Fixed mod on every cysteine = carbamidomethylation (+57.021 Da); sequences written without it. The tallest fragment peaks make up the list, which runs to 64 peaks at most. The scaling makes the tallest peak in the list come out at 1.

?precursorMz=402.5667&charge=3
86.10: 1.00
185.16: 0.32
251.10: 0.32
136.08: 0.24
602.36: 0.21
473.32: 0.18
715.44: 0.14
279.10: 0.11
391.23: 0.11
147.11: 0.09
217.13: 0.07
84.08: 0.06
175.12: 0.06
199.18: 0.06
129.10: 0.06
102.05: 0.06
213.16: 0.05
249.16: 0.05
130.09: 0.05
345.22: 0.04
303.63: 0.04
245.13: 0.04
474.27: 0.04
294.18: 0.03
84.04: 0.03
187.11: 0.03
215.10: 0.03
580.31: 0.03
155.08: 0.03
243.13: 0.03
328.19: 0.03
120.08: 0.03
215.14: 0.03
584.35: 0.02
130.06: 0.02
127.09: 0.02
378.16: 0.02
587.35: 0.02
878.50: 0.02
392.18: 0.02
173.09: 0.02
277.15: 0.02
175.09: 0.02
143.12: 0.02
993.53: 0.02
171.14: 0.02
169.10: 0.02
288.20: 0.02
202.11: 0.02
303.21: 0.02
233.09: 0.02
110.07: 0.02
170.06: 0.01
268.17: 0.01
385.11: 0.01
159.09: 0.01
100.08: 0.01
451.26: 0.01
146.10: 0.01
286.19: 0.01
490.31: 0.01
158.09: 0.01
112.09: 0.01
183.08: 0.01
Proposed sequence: LVDYLEGIRK - 99%
Chemical formula: C55H92N14O16
Bonds covered: 7 of 9
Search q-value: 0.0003
From protein: Cytochrome c oxidase assembly factor 7 (COA7, Q96BR5)
Position in protein: 40-49
Organism: Homo sapiens
Residues whose order the peaks leave open: L1-V2, G7-I8
Peaks accounted for: 84.04 (immonium E-H2O), 84.08 (immonium K-NH3), 86.10 (immonium L/I), 102.05 (immonium E), 112.09 (immonium R-NH3), 129.10 (y1-H2O), 130.09 (y1-NH3), 136.08 (immonium Y), 147.11 (y1), 185.16 (a2), 187.11 (VD-CO internal), 213.16 (b2), 215.10 (VD internal), 215.14 (LE-CO internal), 243.13 (LE internal), 249.16 (YL-CO internal), 251.10 (DY-CO internal), 277.15 (YL internal), 279.10 (DY internal), 286.19 (y2-NH3), 303.21 (y2), 328.19 (b3), 378.16 (VDY internal), 392.18 (DYL internal), 473.32 (y4), 584.35 (y5-H2O), 602.36 (y5), 715.44 (y6), 878.50 (y7), 993.53 (y8)

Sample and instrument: Species in the dataset: Caenorhabditis elegans and Homo sapiens. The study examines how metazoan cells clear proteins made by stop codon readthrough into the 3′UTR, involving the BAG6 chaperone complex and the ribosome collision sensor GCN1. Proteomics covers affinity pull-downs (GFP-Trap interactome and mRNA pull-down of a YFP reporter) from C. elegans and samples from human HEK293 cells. Proteolysis: trypsin. Acquired on Q Exactive HF with HCD.